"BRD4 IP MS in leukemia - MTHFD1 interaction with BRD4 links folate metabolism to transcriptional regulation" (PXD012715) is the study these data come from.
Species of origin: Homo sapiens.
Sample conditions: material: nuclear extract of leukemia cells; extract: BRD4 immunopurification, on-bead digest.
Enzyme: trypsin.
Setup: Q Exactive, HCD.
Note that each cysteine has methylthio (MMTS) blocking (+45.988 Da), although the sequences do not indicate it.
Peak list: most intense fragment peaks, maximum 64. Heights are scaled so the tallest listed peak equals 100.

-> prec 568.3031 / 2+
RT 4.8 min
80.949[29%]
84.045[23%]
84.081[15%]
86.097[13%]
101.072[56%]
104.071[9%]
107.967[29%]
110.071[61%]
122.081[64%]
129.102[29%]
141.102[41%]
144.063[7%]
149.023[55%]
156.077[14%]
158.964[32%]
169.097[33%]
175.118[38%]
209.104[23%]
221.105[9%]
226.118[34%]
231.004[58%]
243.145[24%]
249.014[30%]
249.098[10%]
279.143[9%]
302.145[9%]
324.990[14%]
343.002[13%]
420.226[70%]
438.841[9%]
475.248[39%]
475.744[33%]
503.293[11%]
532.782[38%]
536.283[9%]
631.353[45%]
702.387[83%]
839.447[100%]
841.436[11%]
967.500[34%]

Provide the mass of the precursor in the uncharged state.
That works out to 1134.592 Da: (m/z − 1.00728) × 2.

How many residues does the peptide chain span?
Residue count: 10.

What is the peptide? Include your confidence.
  APQHAQQSIR (near certain)

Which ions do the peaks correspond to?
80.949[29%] [none]
84.045[23%] [immonium Q-NH3]
84.081[15%] [none]
86.097[13%] [immonium L/I]
101.072[56%] [immonium Q]
104.071[9%] [none]
107.967[29%] [none]
110.071[61%] [immonium H]
122.081[64%] [none]
129.102[29%] [none]
141.102[41%] [a2]
144.063[7%] [none]
149.023[55%] [none]
156.077[14%] [none]
158.964[32%] [none]
169.097[33%] [b2]
175.118[38%] [y1]
209.104[23%] [int. HA]
221.105[9%] [none]
226.118[34%] [int. PQ]
231.004[58%] [none]
243.145[24%] [none]
249.014[30%] [none]
249.098[10%] [none]
279.143[9%] [b3-H2O]
302.145[9%] [none]
324.990[14%] [none]
343.002[13%] [none]
420.226[70%] [y7²⁺]
438.841[9%] [none]
475.248[39%] [y8-H2O²⁺]
475.744[33%] [y8-NH3²⁺]
503.293[11%] [y4]
532.782[38%] [y9²⁺]
536.283[9%] [none]
631.353[45%] [y5]
702.387[83%] [y6]
839.447[100%] [y7]
841.436[11%] [none]
967.500[34%] [y8]

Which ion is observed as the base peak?
m/z 839.447 = y7; the last 7 residues (HAQQSIR), charge 1+.